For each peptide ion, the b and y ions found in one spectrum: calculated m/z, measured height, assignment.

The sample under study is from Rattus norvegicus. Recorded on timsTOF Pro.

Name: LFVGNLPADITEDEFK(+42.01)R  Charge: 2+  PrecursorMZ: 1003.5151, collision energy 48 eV
• 261.16 — 687 "b2",
• 345.22 — 1000 "y2",
• 360.23 — 222 "b3",
• 492.29 — 273 "y3",
• 531.29 — 818 "b5",
• 621.34 — 727 "y4",
• 644.38 — 677 "b6",
• 736.36 — 525 "y5",
• 741.43 — 384 "b7",
• 865.41 — 495 "y6",
• 927.49 — 606 "b9",
• 966.45 — 818 "y7",
• 1079.54 — 131 "y8",
• 1141.63 — 959 "b11",
• 1194.56 — 646 "y9",
• 1362.65 — 808 "y11",
• 1385.69 — 515 "b13",
• 1475.74 — 455 "y12"

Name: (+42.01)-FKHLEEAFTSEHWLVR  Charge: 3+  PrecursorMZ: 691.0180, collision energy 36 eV
• 318.18 — 735 "b2",
• 349.19 — 752 "b5²⁺",
• 355.71 — 711 "y5²⁺",
• 387.27 — 413 "y3",
• 420.23 — 380 "y6²⁺",
• 449.23 — 661 "b7²⁺",
• 455.24 — 694 "b3",
• 463.75 — 703 "y7²⁺",
• 514.27 — 223 "y8²⁺",
• 522.76 — 579 "b8²⁺",
• 568.32 — 372 "b4",
• 573.35 — 909 "y4",
• 587.80 — 504 "y9²⁺",
• 623.32 — 1000 "y10²⁺",
• 687.84 — 793 "y11²⁺",
• 697.37 — 190 "b5",
• 710.41 — 182 "y5",
• 749.85 — 554 "b12²⁺",
• 752.36 — 645 "y12²⁺",
• 808.91 — 529 "y13²⁺",
• 826.41 — 157 "b6",
• 839.45 — 405 "y6",
• 877.44 — 802 "y14²⁺",
• 897.45 — 545 "b7",
• 899.43 — 703 "b14²⁺",
• 926.48 — 248 "y7",
• 1027.53 — 314 "y8",
• 1044.51 — 380 "b8",
• 1145.56 — 364 "b9",
• 1174.60 — 74 "y9",
• 1245.64 — 240 "y10"

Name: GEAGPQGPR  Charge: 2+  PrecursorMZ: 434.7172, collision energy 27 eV
• 272.17 — 487 "y2",
• 315.13 — 283 "b4",
• 329.19 — 393 "y3",
• 457.25 — 356 "y4",
• 554.30 — 780 "y5",
• 611.33 — 879 "y6",
• 682.36 — 1000 "y7",
• 811.41 — 257 "y8"

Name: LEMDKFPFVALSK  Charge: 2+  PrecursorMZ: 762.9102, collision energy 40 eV
• 234.14 — 597 "y2",
• 243.13 — 565 "b2",
• 347.23 — 370 "y3",
• 374.17 — 396 "b3",
• 418.27 — 344 "y4",
• 489.20 — 1000 "b4",
• 517.33 — 455 "y5",
• 617.30 — 364 "b5",
• 664.40 — 240 "y6",
• 761.46 — 643 "y7",
• 764.36 — 305 "b6",
• 908.52 — 656 "y8",
• 1008.49 — 286 "b8",
• 1036.62 — 130 "y9",
• 1151.65 — 364 "y10",
• 1178.59 — 162 "b10",
• 1291.68 — 156 "b11"

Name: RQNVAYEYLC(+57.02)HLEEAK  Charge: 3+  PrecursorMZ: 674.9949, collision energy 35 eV
• 218.15 — 545 "y2",
• 285.17 — 777 "b2",
• 347.19 — 512 "y3",
• 366.69 — 562 "b6²⁺",
• 443.71 — 752 "y7²⁺",
• 476.24 — 645 "y4",
• 498.28 — 570 "b4",
• 500.25 — 760 "y8²⁺",
• 569.32 — 950 "b5",
• 589.32 — 645 "y5",
• 717.83 — 653 "b11²⁺",
• 726.38 — 397 "y6",
• 732.38 — 579 "b6",
• 838.90 — 595 "b13²⁺",
• 861.42 — 1000 "b7",
• 886.41 — 975 "y7",
• 903.42 — 653 "b14²⁺",
• 938.94 — 488 "b15²⁺",
• 999.49 — 289 "y8",
• 1024.48 — 182 "b8",
• 1137.57 — 306 "b9",
• 1162.56 — 372 "y9",
• 1291.60 — 331 "y10",
• 1297.60 — 223 "b10"

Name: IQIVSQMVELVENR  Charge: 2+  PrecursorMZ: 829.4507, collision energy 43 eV
• 242.15 — 437 "b2",
• 355.23 — 605 "b3",
• 418.20 — 352 "y3",
• 454.30 — 1000 "b4",
• 517.27 — 972 "y4",
• 630.36 — 972 "y5",
• 669.39 — 901 "b6",
• 759.40 — 648 "y6",
• 858.47 — 620 "y7",
• 989.51 — 155 "y8",
• 1117.57 — 958 "y9",
• 1204.60 — 338 "y10",
• 1303.67 — 479 "y11",
• 1483.78 — 169 "b13"

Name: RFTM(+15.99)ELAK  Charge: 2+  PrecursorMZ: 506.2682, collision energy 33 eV
• 218.15 — 183 "y2",
• 304.18 — 175 "b2",
• 331.23 — 141 "y3",
• 405.22 — 133 "b3",
• 460.28 — 25 "y4",
• 552.26 — 177 "b4",
• 681.30 — 1000 "b5",
• 794.39 — 451 "b6",
• 855.43 — 116 "y7",
• 865.42 — 285 "b7"

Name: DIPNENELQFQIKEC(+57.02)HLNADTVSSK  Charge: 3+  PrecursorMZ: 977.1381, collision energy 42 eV
• 521.29 — 351 "y5",
• 616.29 — 180 "y11²⁺",
• 683.30 — 802 "b6",
• 744.86 — 514 "y13²⁺",
• 812.34 — 522 "b7",
• 821.40 — 721 "y8",
• 938.96 — 514 "y16²⁺",
• 998.47 — 532 "b16²⁺",
• 1002.99 — 441 "y17²⁺",
• 1053.48 — 180 "b9",
• 1112.03 — 1000 "b18²⁺",
• 1124.06 — 532 "y19²⁺",
• 1181.08 — 640 "y20²⁺",
• 1245.60 — 784 "y21²⁺",
• 1305.12 — 189 "b22²⁺",
• 1351.15 — 496 "y23²⁺"

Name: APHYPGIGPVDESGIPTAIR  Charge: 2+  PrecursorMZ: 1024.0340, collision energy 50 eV
• 469.22 — 1000 "b4",
• 557.34 — 409 "y5",
• 727.45 — 781 "y7",
• 736.38 — 467 "b7",
• 793.40 — 448 "b8",
• 814.48 — 609 "y8",
• 943.52 — 352 "y9",
• 1254.67 — 114 "y12",
• 1311.69 — 467 "y13"

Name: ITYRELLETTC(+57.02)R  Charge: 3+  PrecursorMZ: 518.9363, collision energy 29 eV
• 388.72 — 400 "b6²⁺",
• 436.20 — 212 "y3",
• 534.30 — 447 "b4",
• 537.24 — 477 "y4",
• 589.30 — 471 "y9²⁺",
• 663.35 — 400 "b5",
• 666.29 — 541 "y5",
• 670.84 — 1000 "y10²⁺",
• 721.36 — 629 "y11²⁺",
• 776.43 — 253 "b6",
• 779.37 — 235 "y6",
• 889.51 — 259 "b7",
• 1018.56 — 271 "b8"

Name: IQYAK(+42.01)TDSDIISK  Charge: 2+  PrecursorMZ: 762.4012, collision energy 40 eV
• 234.14 — 617 "y2",
• 242.15 — 505 "b2",
• 347.23 — 533 "y3",
• 405.21 — 841 "b3",
• 460.31 — 1000 "y4",
• 476.25 — 766 "b4",
• 575.34 — 448 "y5",
• 646.36 — 196 "b5",
• 662.37 — 654 "y6",
• 747.40 — 178 "b6",
• 777.40 — 682 "y7",
• 878.45 — 636 "y8",
• 949.46 — 234 "b8",
• 1048.55 — 860 "y9",
• 1064.49 — 916 "b9",
• 1119.59 — 421 "y10",
• 1177.57 — 327 "b10",
• 1282.65 — 542 "y11",
• 1290.66 — 570 "b11"

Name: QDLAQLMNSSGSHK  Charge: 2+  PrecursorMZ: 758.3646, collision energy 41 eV
• 244.09 — 281 "b2",
• 284.17 — 47 "y2",
• 357.18 — 261 "b3",
• 371.20 — 186 "y3",
• 428.21 — 198 "b4",
• 428.23 — 225 "y4",
• 515.26 — 241 "y5",
• 556.27 — 233 "b5",
• 602.29 — 375 "y6",
• 669.36 — 296 "b6",
• 716.33 — 336 "y7",
• 847.37 — 1000 "y8",
• 960.46 — 696 "y9",
• 1088.50 — 233 "b10",
• 1088.52 — 383 "y10",
• 1159.55 — 225 "y11",
• 1272.64 — 213 "y12"